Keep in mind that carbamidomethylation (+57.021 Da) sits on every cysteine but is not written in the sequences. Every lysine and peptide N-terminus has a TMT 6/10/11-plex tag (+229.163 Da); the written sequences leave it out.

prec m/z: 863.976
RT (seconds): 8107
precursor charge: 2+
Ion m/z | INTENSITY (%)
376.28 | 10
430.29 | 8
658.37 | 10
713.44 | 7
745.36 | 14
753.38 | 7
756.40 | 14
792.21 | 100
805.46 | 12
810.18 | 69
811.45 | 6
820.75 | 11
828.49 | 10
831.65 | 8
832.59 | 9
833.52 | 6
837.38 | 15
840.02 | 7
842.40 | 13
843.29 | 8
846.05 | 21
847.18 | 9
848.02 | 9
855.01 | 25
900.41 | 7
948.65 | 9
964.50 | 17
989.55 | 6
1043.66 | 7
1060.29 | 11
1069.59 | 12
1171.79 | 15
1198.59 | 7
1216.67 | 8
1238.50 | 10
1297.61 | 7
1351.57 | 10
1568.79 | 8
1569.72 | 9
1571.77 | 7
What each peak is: 376.28: y1+, 430.29: b2+, 658.37: b4+, 745.36: b5+, 855.01: prec-H2O++, 964.50: y5-H2O+, 1069.59: y6+, 1198.59: y7+, 1238.50: b8+, 1297.61: y8+, 1351.57: b9+
Interpretation: AEVESW[+15.9949]YQIK (70%)
Neutral mass: 1725.937 Da

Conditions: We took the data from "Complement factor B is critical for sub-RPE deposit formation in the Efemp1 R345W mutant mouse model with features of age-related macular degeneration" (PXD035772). The sample analysed here came from Mus musculus. Protein cleavage by trypsin. Which instrument and fragmentation? Orbitrap Fusion Lumos and CID. Expect fragment mass errors of up to 0.5 m/z.